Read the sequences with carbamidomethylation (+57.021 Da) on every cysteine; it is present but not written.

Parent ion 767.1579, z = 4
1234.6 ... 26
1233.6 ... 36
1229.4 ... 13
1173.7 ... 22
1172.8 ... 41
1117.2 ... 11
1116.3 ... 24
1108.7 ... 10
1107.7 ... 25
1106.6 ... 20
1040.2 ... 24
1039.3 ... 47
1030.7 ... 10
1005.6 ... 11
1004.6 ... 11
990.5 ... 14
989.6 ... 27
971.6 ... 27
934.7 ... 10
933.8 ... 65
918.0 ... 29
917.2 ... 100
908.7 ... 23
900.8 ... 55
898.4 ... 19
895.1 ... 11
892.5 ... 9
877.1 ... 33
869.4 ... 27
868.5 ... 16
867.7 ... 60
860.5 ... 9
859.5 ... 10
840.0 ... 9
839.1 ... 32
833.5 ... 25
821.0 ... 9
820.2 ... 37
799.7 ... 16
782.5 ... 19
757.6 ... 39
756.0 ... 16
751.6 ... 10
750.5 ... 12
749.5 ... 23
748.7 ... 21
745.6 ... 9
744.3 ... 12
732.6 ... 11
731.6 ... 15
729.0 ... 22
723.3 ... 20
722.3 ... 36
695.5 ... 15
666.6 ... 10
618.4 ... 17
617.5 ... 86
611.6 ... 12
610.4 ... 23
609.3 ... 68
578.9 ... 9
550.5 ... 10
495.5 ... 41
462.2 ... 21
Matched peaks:
- 462.2: y(4)
- 495.5: y(9)^2+
- 609.3: y(5)
- 610.4: y(5) isotope
- 617.5: y(11)^2+
- 722.3: y(6)
- 723.3: y(6) isotope
- 757.6: b(14)^2+
- 839.1: b(15)^2+
- 867.7: b(16)^2+
- 869.4: y(16)^2+
- 892.5: y(8)
- 917.2: b(17)^2+
- 989.6: y(9)
- 990.5: y(9) isotope
- 1039.3: b(19)^2+
- 1116.3: b(21)^2+
- 1172.8: b(22)^2+
- 1229.4: b(23)^2+
- 1233.6: y(11)
- 1234.6: y(11) isotope
Proposed peptides:
#1 LANQHNIPLVIDNAYGVPFPGIIFSEAR - probable
Mods: none; Chemical formula: C142H217N37O39; Calculated mass: 3064.6134 Da; Error: -3.6 ppm; Matched intensity: 50%; Bond coverage: 11 of 27; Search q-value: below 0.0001; Neutral mass: 3064.602 Da; Order taken from the database: L1-D12, N13-A14, P18-F19, S25-R28

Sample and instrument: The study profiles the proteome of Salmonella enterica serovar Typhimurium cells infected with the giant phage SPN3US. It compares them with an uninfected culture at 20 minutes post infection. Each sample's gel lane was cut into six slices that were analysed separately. Digested with trypsin. The data come from LTQ Orbitrap Velos. MS2 resolution: low (0.5 m/z tolerance).